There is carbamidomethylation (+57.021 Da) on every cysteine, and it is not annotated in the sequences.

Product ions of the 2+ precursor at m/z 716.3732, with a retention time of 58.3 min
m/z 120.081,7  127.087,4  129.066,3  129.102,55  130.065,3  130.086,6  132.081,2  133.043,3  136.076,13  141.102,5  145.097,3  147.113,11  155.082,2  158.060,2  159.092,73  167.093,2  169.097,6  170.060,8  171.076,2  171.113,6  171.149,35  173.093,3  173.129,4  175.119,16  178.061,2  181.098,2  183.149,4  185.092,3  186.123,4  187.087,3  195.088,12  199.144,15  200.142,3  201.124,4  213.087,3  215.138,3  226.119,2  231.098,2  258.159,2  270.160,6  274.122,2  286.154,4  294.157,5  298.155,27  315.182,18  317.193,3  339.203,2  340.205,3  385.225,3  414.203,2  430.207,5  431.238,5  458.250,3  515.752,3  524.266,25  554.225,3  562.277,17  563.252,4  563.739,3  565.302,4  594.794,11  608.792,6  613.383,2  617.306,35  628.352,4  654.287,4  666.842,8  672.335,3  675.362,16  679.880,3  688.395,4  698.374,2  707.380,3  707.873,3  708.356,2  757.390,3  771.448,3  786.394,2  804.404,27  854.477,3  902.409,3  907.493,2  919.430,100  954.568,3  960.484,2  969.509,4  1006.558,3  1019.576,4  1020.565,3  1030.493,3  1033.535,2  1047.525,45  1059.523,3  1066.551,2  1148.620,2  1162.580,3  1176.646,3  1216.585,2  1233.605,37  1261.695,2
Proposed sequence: VVWKDEIMNAAR
Confidence: very high
Mods: none; Error: -1.5 ppm; Backbone bonds with an ion: 10 of 11; Protein match: EGF-like domain-containing protein (LOC127374539, A0A8C4H5Z3); Residues: 367-378; Observed mass: 1430.732 Da
Peak identities: 159.09 immonium W | 171.15 a2 | 175.12 y1 | 199.14 b2 | 258.16 int(VW-28) | 286.15 int(VW) | 315.18 int(WK) | 317.19 y3 | 385.23 b3 | 430.21 int(WKD) | 431.24 y4 | 515.75 y9-17(2+) | 524.27 y9(2+) | 562.28 y5 | 608.79 y10-17(2+) | 617.31 y10(2+) | 628.35 b5 | 666.84 y11(2+) | 675.36 y6 | 757.39 b6 | 786.39 y7-18 | 804.40 y7 | 902.41 y8-17 | 919.43 y8 | 1030.49 y9-17 | 1047.53 y9 | 1216.59 y10-17 | 1233.61 y10

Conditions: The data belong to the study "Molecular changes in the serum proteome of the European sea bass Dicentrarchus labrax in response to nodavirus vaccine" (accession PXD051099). The origin of the sample is Dicentrarchus labrax. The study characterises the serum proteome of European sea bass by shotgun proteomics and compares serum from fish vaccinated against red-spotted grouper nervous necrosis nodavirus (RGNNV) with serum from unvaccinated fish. The sample: material: blood serum. Digest: trypsin. The instrument was Orbitrap Exploris 480.